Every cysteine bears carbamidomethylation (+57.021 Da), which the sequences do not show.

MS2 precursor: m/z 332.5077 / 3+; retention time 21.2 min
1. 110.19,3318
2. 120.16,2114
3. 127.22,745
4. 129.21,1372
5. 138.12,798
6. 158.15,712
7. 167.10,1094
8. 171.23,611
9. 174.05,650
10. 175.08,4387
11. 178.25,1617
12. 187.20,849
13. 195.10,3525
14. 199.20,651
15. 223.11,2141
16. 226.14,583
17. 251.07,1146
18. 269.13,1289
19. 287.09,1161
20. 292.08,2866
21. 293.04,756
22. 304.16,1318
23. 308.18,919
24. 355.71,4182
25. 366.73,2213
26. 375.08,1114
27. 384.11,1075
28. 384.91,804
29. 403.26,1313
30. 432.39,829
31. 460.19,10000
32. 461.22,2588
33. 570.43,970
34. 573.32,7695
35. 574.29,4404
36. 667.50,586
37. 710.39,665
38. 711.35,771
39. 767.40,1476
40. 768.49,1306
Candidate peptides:
- MPGHLGVER	near certain
Theoretical neutral mass: 994.5018 Da; Share of listed intensity explained: 54%; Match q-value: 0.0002; Observed mass: 994.501 Da; Order not shown by the fragments: M1-P2
Peak labels: 460.19 y4; 573.32 y5; 175.08 y1; 355.71 y6++; 110.19 immonium H; 461.22 y4 isotope; 767.40 y7; 304.16 y2; 403.26 y3; 269.13 b5++ or b3-NH3; 287.09 y2-NH3 or y5++; 384.11 y7++; 158.15 y1-NH3; 710.39 y6

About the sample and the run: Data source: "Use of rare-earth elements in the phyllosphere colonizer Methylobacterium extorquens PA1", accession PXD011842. The sample comes from Methylorubrum extorquens PA1. Sample conditions: strain: PA1; material: bacterial cells; setting: in planta (Arabidopsis thaliana phyllosphere). The digestion used trypsin. MS instrument: Orbitrap Fusion | fragmentation: HCD. Fragments were measured at unit resolution, so match them within 0.5 m/z.